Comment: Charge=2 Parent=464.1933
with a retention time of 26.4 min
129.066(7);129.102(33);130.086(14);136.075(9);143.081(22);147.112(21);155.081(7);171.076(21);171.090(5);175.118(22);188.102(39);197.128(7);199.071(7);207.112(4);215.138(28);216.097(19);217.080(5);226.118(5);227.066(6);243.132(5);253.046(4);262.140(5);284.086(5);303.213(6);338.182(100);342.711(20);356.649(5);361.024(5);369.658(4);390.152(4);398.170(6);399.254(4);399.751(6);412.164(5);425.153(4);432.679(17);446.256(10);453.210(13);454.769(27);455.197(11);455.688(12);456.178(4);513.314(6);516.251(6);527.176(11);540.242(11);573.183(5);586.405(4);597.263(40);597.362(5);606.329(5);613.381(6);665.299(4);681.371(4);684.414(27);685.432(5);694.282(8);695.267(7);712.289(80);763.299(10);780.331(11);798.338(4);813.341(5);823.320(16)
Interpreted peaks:
ion	m/z
y2	338.182
y6	712.289
y5	597.263
a2	188.102
y1	175.118
b2	216.097
y3	453.210
y4	540.242
immonium Y	136.075
y6-H2O	694.282
b2-NH3	199.071
y6-NH3	695.267
y7-H2O^2	398.170
y7	813.341
int. TD	217.080
b6-NH3	573.183
y6^2	356.649
Possible sequences:
- NTDGSDYR (0.99)
Precursor mass error: -1.0 ppm
Cleavages seen: 7 of 7
Protein: Argininosuccinate lyase (GPL26_29645, A0AA41FMU1)
Position in protein: 520-527
Measured neutral mass: 926.372 Da
Residues whose order the peaks leave open: none

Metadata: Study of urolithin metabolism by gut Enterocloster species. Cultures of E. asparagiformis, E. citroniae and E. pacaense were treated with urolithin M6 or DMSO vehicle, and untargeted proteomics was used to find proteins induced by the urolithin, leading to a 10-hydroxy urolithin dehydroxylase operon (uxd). Sample details: material: cell lysate; treatment: vehicle (DMSO); time: 4 h. Peptides were produced with trypsin as the protease. These spectra were measured on Orbitrap Fusion.